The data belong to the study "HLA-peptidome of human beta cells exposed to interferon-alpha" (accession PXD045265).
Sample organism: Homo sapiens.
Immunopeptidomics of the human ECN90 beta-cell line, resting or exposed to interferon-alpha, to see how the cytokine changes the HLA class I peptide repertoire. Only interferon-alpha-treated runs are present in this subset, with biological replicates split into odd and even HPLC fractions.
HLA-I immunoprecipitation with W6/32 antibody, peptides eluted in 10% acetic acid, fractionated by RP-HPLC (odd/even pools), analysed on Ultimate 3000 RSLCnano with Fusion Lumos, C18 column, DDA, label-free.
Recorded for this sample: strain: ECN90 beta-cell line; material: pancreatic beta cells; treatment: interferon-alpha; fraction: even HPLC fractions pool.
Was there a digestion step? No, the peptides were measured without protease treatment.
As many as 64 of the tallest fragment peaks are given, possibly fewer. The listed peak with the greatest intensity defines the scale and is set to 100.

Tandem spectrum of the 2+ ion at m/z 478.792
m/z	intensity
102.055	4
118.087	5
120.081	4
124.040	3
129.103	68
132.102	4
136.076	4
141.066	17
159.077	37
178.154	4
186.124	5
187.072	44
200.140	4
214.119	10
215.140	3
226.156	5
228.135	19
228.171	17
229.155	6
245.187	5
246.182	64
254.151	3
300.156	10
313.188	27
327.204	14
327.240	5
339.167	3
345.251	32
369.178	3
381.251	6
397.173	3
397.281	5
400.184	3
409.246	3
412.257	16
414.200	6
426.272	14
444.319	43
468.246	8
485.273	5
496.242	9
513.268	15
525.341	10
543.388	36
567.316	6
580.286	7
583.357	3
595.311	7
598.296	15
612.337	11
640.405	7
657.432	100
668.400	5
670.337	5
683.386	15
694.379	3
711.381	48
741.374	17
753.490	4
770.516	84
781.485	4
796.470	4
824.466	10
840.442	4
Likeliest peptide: GEINVVVKV (high, 99%)
Mods: none | Chemical formula: C43H77N11O13 | Calculated monoisotopic mass: 955.5702 Da | From protein: C2 domain-containing protein 5 (C2CD5, Q86YS7) | Location: 120-128
Matched peaks:
E immonium: 102.055
y1: 118.087
a2: 159.077
int NV-28: 186.124
b2: 187.072
int IN-28: 200.140
int NV: 214.119
int IN: 228.135
y2-18: 228.171
y2-17: 229.155
y2: 246.182
b3: 300.156
int NVV: 313.188
int INV: 327.204
y3-18: 327.240
y3: 345.251
b4-17: 397.173
int NVVV: 412.257
b4: 414.200
int INVV: 426.272
y4: 444.319
a5: 485.273
b5-17: 496.242
b5: 513.268
y5: 543.388
b6-17: 595.311
b6: 612.337
y6-17: 640.405
y6: 657.432
b7-17: 694.379
y7-17: 753.490
y7: 770.516